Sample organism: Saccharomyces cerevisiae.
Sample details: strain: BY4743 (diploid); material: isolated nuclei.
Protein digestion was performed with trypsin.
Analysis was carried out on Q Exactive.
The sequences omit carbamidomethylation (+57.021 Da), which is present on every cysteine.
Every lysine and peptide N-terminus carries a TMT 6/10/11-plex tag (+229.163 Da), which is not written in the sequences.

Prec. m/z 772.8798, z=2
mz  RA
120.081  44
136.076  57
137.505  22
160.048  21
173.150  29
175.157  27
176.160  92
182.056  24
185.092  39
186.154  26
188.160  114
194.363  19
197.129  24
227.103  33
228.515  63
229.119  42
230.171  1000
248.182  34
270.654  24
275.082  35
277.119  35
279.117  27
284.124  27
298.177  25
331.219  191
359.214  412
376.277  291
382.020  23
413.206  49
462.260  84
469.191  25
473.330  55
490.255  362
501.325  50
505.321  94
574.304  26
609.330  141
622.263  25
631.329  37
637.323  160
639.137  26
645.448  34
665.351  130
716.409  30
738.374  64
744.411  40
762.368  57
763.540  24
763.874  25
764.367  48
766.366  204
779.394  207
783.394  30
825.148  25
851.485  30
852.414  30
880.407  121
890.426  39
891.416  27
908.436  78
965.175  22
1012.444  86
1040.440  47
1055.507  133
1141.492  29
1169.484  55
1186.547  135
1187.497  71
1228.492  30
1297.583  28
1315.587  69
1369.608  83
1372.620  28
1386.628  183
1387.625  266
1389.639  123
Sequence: EMFENCEK
Confidence: very high
Chemical formula: C60[13C]8H107N13[15N]2O21S2
Theoretical neutral mass: 1543.7416 Da
Mass error: +2.2 ppm
Matched intensity: 67%
Cleavages seen: 7 of 7
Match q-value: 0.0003
From protein: SEC14 cytosolic factor (SEC14, P24280)
Residues: 74-81
Protein's organism: Saccharomyces cerevisiae
Precursor neutral mass: 1543.745 Da
Ion assignments:
120.081  imm. F
230.171  tag ion
275.082  internal NC
277.119  internal FE
279.117  internal MF
331.219  a(1)
359.214  b(1)
376.277  y(1)
462.260  a(2)
490.255  b(2)
505.321  y(2)
609.330  a(3)
637.323  b(3)
665.351  y(3)
738.374  a(4)
762.368  y(4)-NH3
763.874  prec-H2O^2+
764.367  prec-NH3^2+
766.366  b(4)
779.394  y(4)
852.414  a(5)
880.407  b(5)
890.426  y(5)-H2O
891.416  y(5)-NH3
908.436  y(5)
1012.444  a(6)
1040.440  b(6)
1055.507  y(6)
1141.492  a(7)
1169.484  b(7)
1186.547  y(7)